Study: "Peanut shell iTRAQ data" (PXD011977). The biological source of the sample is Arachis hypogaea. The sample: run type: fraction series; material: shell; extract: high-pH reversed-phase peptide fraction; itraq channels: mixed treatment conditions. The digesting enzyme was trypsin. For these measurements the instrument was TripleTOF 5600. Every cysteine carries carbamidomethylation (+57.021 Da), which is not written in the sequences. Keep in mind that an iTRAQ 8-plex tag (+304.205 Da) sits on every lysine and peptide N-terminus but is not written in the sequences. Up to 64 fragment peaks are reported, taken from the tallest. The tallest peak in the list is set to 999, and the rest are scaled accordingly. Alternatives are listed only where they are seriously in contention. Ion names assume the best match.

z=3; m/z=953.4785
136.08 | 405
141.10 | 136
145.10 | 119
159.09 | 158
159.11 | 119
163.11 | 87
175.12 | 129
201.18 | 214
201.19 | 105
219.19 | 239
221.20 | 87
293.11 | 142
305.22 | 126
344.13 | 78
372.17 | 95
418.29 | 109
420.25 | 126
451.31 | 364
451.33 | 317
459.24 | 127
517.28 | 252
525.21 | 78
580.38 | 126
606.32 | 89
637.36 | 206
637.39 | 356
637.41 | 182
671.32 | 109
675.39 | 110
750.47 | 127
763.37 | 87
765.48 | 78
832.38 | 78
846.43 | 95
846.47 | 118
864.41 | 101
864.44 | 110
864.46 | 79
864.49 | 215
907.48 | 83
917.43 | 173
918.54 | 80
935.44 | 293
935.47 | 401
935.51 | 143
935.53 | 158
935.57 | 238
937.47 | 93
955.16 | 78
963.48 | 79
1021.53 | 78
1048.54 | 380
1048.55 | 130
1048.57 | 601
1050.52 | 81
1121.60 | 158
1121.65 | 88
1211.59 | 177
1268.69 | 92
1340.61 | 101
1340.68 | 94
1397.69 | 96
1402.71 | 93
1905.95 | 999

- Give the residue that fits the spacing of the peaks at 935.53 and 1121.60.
  The gap comes to 186.07. The residue that fits is tryptophan (W), residue mass 186.08.

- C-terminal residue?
  K (lysine).

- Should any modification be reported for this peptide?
  No reportable modification.

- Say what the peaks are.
  637.39 [y3], 750.47 [y4], 935.53 [y6], 1121.60 [y7], 1268.69 [y8], 1048.54 [y15^2], 420.25 [b1], 864.44 [b5], 935.47 [b6], 1048.55 [b7], 1340.68 [b9], 918.54 [y6-NH3], 1905.95 [y13-H2O], 1211.59 [y18-NH3^2], 846.43 [b5-H2O], 907.48 [a6], 136.08 [immonium Y], 159.09 [immonium W]

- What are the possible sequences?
  DQTNTAIYEYSFWANLGEK (confidence 0.99)

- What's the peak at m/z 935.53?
  The signal at m/z 935.53 corresponds to y6, namely the last 6 residues (ANLGEK), charge 1+.